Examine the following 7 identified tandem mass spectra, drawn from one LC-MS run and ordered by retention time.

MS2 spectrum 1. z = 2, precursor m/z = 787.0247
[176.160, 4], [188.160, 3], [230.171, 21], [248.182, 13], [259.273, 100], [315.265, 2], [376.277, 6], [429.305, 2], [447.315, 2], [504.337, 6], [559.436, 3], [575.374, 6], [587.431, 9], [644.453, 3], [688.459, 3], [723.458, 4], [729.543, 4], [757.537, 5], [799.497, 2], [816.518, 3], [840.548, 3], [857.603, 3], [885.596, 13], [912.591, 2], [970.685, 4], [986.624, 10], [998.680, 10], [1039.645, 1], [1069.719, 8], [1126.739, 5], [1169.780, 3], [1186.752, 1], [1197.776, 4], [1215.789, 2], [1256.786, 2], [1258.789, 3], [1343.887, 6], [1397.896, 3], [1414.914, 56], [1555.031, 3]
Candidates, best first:
* (tmt)-K(tmt)GLQLAGAK(tmt) | 0.99
Ions assigned:
- y(1), 376.277
- y(2), 447.315
- y(3), 504.337
- y(4), 575.374
- y(5), 688.459
- y(6), 816.518
- y(8), 986.624
- b(1), 587.431
- b(2), 644.453
- b(3), 757.537
- b(4), 885.596
- b(5), 998.680
- b(6), 1069.719
- b(7), 1126.739
- b(8), 1197.776
- y(2)-18, 429.305
- y(6)-17, 799.497
- a(1), 559.436
- a(3), 729.543
- a(4), 857.603
- a(5), 970.685
- a(8), 1169.780
- tag ion, 230.171

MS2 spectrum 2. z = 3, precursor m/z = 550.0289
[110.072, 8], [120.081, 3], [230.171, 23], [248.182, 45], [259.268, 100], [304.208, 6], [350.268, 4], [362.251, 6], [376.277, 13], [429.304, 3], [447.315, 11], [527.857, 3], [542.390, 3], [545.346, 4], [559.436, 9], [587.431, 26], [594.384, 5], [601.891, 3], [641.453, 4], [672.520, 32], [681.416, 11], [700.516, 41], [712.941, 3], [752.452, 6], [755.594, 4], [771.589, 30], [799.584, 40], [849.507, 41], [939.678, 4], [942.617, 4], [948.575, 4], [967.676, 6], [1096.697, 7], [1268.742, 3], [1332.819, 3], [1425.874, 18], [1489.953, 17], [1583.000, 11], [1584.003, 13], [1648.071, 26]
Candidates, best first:
* (tmt)-K(tmt)IVPASFAK(tmt) | 0.99
Ions assigned:
- y(1), 376.277
- y(2), 447.315
- y(3), 594.384
- y(4), 681.416
- y(5), 752.452
- y(6), 849.507
- y(7), 948.575
- b(1), 587.431
- b(2), 700.516
- b(3), 799.584
- b(5), 967.676
- b(6)^2, 527.857
- y(2)-18, 429.304
- a(1), 559.436
- a(2), 672.520
- a(3), 771.589
- a(5), 939.678
- imm F, 120.081
- tag ion, 230.171

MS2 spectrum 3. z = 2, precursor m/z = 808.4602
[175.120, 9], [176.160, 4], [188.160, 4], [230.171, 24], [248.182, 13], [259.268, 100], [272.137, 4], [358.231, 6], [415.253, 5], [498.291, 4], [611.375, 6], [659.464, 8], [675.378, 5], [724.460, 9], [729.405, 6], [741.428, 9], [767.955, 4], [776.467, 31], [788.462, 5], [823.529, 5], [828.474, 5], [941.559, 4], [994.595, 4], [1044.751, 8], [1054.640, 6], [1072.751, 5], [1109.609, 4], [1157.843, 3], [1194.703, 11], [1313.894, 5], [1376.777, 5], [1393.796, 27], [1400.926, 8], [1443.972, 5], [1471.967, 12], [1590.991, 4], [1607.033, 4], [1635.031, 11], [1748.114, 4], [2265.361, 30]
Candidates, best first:
* (tmt)-QGM(ox)LLVGNVGINR | 0.90
Ions assigned:
- y(1), 175.120
- y(7), 729.405
- y(8), 828.474
- y(9), 941.559
- y(10), 1054.640
- b(1), 358.231
- b(2), 415.253
- b(4), 675.378
- b(5), 788.462
- y(2)-17, 272.137
- y(12)-64, 1194.703
- b(3)-64, 498.291
- b(4)-64, 611.375
- b(5)-64, 724.460
- b(6)-64, 823.529
- b(8)-64, 994.595
- prec-64^2, 776.467
- tag ion, 230.171
Apparently also in the isolation window: (tmt)-K(tmt)K(tmt)GALQSAYLLSQATR [z=3] - b(4) 1072.751, y(10) 1109.609, b(6) 1313.894, b(7) 1400.926, b(8) 1471.967, b(9) 1635.031, b(10) 1748.114

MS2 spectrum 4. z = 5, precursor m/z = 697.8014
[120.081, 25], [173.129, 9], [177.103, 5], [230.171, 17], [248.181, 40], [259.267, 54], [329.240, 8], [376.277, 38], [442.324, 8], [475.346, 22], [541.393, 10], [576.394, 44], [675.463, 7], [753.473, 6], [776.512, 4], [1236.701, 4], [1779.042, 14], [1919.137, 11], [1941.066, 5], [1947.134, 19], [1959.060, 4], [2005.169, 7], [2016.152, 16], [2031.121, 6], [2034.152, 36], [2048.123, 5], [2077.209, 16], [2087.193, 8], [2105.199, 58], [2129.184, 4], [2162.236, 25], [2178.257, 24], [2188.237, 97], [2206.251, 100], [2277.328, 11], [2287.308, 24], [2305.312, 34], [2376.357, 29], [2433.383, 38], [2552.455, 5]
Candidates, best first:
* (tmt)-TK(tmt)VIVPDSAHGTNPASATVAGFETVTVK(tmt) | 0.90
Ions assigned:
- y(1), 376.277
- y(2), 475.346
- y(3), 576.394
- y(4), 675.463
- y(5), 776.512
- b(13), 1779.042
- b(15), 1947.134
- b(16), 2034.152
- b(17), 2105.199
- b(18), 2206.251
- b(19), 2305.312
- b(20), 2376.357
- b(21), 2433.383
- b(16)-18, 2016.152
- b(17)-18, 2087.193
- b(18)-18, 2188.237
- b(19)-18, 2287.308
- a(15), 1919.137
- a(17), 2077.209
- a(18), 2178.257
- a(19), 2277.328
- imm F, 120.081
- tag ion, 230.171

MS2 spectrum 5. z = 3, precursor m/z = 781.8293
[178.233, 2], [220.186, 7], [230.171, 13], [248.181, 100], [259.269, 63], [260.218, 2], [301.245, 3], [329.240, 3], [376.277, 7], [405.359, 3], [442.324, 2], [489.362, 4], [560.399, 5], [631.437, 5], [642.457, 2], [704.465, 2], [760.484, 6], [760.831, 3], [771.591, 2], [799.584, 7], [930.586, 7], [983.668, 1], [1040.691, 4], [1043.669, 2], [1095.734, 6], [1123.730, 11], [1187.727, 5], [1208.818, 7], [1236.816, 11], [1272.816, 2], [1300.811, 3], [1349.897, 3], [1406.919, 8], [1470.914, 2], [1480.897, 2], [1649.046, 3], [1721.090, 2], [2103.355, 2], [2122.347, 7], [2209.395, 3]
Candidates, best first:
* (tmt)-VLK(tmt)PSGM(ox)LIGIEAALK(tmt) | 0.99
Ions assigned:
- y(1), 376.277
- y(2), 489.362
- y(3), 560.399
- y(4), 631.437
- y(5), 760.484
- y(7), 930.586
- y(8), 1043.669
- b(1), 329.240
- b(2), 442.324
- b(3), 799.584
- b(5), 983.668
- b(6), 1040.691
- b(7), 1187.727
- b(8), 1300.811
- b(10), 1470.914
- y(13)-64, 1480.897
- b(7)-64, 1123.730
- b(8)-64, 1236.816
- b(9)-64, 1349.897
- b(10)-64, 1406.919
- b(12)-64, 1649.046
- a(1), 301.245
- a(3), 771.591
- a(8), 1272.816
- tag ion, 230.171

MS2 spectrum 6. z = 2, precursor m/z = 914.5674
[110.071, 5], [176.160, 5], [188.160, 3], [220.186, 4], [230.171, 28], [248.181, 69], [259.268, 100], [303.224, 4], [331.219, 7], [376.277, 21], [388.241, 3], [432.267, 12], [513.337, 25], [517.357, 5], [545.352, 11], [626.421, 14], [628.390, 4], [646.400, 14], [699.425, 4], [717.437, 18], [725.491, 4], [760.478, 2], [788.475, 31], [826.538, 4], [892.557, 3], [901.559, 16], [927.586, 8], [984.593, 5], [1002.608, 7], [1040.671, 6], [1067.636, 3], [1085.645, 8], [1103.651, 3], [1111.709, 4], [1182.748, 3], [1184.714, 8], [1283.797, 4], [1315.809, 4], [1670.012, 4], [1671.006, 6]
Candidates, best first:
* (tmt)-TTLTAAITTVLHK(tmt) | 0.99
Ions assigned:
- y(1), 376.277
- y(2), 513.337
- y(3), 626.421
- y(4), 725.491
- y(5), 826.538
- y(6), 927.586
- y(7), 1040.671
- y(8), 1111.709
- y(9), 1182.748
- y(10), 1283.797
- b(1), 331.219
- b(2), 432.267
- b(3), 545.352
- b(4), 646.400
- b(5), 717.437
- b(6), 788.475
- b(7), 901.559
- b(8), 1002.608
- b(9), 1103.651
- b(11), 1315.809
- b(4)-18, 628.390
- b(5)-18, 699.425
- b(8)-18, 984.593
- b(9)-18, 1085.645
- b(10)-18, 1184.714
- a(1), 303.224
- a(3), 517.357
- a(6), 760.478
- imm H, 110.071
- tag ion, 230.171

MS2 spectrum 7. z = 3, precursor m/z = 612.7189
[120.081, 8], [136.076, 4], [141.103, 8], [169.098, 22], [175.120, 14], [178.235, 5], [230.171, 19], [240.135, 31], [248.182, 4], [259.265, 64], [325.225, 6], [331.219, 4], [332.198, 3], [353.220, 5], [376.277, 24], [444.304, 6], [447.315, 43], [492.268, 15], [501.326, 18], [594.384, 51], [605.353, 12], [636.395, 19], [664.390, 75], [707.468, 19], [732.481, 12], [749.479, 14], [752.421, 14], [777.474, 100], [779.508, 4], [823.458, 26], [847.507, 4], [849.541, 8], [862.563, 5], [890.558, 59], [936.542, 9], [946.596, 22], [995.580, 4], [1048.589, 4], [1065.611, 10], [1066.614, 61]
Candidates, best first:
* (tmt)-TIGYLIPAALFAK(tmt) | 0.99
Ions assigned:
- y(1), 376.277
- y(2), 447.315
- y(3), 594.384
- y(4), 707.468
- y(6), 849.541
- y(7), 946.596
- b(1), 331.219
- b(2), 444.304
- b(3), 501.326
- b(4), 664.390
- b(5), 777.474
- b(6), 890.558
- a(4), 636.395
- a(5), 749.479
- a(6), 862.563
- internal PA-28, 141.103
- internal PA, 169.098
- internal PAA, 240.135
- internal ALF, 332.198
- internal IPAA, 353.220
- imm F, 120.081
- imm Y, 136.076
- tag ion, 230.171
Apparently also in the isolation window: (tmt)-FDIFALIR [z=2] - y(1) 175.120, b(2) 492.268, b(3) 605.353, y(6) 732.481, b(4) 752.421, b(5) 823.458, y(7) 847.507, b(6) 936.542

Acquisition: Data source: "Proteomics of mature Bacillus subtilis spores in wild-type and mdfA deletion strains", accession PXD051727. The origin of the sample is Bacillus subtilis PY79. The study asks how metabolic differentiation during sporulation, which depends on the mdfA (yjbA) gene, affects the proteome of mature Bacillus subtilis spores. Wild-type and mdfA deletion spores were labelled with two TMT10plex tags (129C and 130N), combined, and split into eight high-pH reversed-phase fractions. Spores lysed in 8 M urea, reduced with TCEP, alkylated with chloroacetamide, digested with LysC and trypsin, C18 desalted, TMT10plex labelled, high-pH reversed-phase fractionated into 8 fractions; nano-UPLC C18 with Orbitrap Fusion Lumos HCD data-dependent acquisition. The sample: strain: PY79; material: mature spores; extract: high pH reversed-phase peptide fraction; fraction: 8. The peptides result from digestion with trypsin.